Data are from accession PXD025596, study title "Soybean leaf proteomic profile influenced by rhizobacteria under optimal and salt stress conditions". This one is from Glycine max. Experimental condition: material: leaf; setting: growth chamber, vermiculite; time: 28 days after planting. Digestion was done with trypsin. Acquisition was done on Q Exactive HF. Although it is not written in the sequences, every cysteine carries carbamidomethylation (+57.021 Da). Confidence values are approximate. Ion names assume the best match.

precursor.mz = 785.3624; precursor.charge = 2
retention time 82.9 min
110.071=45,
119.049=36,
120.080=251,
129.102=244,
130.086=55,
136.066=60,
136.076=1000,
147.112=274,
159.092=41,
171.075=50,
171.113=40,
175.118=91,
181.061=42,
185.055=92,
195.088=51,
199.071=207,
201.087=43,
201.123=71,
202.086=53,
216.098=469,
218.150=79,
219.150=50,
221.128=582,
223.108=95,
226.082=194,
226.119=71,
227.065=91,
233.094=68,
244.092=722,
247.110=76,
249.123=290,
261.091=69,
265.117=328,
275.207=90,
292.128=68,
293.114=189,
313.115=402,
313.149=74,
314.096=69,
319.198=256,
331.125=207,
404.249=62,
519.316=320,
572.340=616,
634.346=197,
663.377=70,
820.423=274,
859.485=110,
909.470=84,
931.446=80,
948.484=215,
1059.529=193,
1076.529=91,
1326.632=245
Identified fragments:
* 147.11 = y1
* 218.15 = y2
* 319.20 = y3
* 519.32 = y5
* 634.35 = y6
* 820.42 = y7
* 948.48 = y8
* 1076.53 = y9
* 1326.63 = y11
* 244.09 = b2
* 331.13 = b3
* 129.10 = y1-H2O
* 130.09 = y1-NH3
* 201.12 = y2-NH3
* 931.45 = y8-NH3
* 1059.53 = y9-NH3
* 226.08 = b2-H2O
* 227.07 = b2-NH3
* 313.12 = b3-H2O
* 314.10 = b3-NH3
* 216.10 = a2
* 292.13 = int YQ
* 136.08 = imm(Y)
* 159.09 = imm(W)
Top hit: NESYQQWDSLTAK (0.99)
Modified residues: none
Chemical formula: C68H100N18O25
Monoisotopic mass: 1568.7107 Da
Precursor mass error: -0.3 ppm
Matched intensity: 60%
Backbone bonds with an ion: 10 of 12
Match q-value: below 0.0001
Protein match: Uncharacterized protein (LOC100803466, I1LP25)
Order not shown by the fragments: N1-E2, S9-L10